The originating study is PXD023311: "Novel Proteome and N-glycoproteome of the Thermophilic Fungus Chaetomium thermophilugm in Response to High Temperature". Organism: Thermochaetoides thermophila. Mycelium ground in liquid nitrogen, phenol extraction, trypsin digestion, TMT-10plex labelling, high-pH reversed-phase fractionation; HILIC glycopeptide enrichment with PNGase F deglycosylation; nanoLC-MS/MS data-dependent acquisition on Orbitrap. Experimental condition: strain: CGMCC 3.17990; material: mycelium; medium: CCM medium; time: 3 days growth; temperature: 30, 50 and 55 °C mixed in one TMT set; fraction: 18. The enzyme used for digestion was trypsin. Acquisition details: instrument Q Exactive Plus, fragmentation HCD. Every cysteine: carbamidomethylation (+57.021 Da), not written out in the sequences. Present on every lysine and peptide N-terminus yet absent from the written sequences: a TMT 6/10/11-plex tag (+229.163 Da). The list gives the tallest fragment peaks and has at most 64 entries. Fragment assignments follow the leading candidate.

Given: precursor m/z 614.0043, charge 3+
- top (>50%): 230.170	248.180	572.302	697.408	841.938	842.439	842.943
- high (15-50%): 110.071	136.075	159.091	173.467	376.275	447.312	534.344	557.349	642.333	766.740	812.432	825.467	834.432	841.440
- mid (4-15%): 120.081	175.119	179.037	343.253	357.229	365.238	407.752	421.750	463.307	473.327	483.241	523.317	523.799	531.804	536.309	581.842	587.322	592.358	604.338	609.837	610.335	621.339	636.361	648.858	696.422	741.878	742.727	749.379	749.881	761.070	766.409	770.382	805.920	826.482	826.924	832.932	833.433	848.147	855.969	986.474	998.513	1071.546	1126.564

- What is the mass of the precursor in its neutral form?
  It is 1838.991 Da, since (m/z − 1.00728) × 3 gives that value.

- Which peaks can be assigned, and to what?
  376.28 is y1 +K; 447.31 is y2 +A; 534.34 is y3 +S; 697.41 is y4 +Y; 812.43 is y5 +D; 998.51 is y6 +W; 642.33 is y8²⁺ +RE; 749.38 is y10²⁺ +VD; 343.25 is b1 +I; 557.35 is b3 +VD; 357.23 is b4²⁺ +R; 421.75 is b5²⁺ +E; 572.30 is b7²⁺ +WD; 696.42 is b4-NH3; 825.47 is b5-NH3; 1126.56 is b7-NH3; 136.08 is immonium Y; 159.09 is immonium W; 230.17 is cleaved tag; 749.88 is y10²⁺ isotope

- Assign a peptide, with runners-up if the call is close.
  IVDREWDYSAK 0.99

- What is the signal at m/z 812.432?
  The peak at m/z 812.432 belongs to y5, i.e. the last 5 residues (DYSAK), charge 1+.

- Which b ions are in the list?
  b1, b3, b4, b5 and b7.